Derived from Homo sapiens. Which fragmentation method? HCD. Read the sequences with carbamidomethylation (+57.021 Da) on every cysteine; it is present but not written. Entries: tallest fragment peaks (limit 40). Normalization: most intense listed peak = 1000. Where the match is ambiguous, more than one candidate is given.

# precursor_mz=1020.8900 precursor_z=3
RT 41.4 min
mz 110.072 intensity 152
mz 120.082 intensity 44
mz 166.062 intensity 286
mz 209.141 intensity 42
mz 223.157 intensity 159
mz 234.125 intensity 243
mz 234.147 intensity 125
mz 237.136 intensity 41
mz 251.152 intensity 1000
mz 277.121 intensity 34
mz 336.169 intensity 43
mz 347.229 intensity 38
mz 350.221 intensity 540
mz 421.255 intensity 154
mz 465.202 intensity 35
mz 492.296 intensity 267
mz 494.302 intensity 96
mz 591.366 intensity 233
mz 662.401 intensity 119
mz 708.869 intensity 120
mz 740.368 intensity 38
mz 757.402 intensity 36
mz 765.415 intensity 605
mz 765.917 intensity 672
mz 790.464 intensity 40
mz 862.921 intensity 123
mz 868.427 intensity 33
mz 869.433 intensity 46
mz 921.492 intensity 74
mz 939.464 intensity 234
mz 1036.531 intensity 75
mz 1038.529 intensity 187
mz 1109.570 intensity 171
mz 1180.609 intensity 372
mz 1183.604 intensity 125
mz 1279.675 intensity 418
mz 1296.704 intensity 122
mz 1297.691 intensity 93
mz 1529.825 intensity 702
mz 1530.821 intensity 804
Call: VDYLSQVGGKKEVKIHVAAVAQMDFISK, 0.90
Modified residues: none | Mass error: +0.1 ppm | Bonds covered: 12 of 27 | Protein's organism: Homo sapiens | Measured neutral mass: 3059.648 Da
Peaks accounted for: 234.147 -> y2, 347.229 -> y3, 494.302 -> y4, 740.368 -> y6, 868.427 -> y7, 939.464 -> y8, 1038.529 -> y9, 1109.570 -> y10, 1180.609 -> y11, 1279.675 -> y12, 708.869 -> y13++, 1529.825 -> y14, 765.415 -> y14++, 350.221 -> int(IHV), 421.255 -> int(IHVA), 110.072 -> immonium H, 120.082 -> immonium F, 765.917 -> y14++ iso1, 1530.821 -> y14 iso1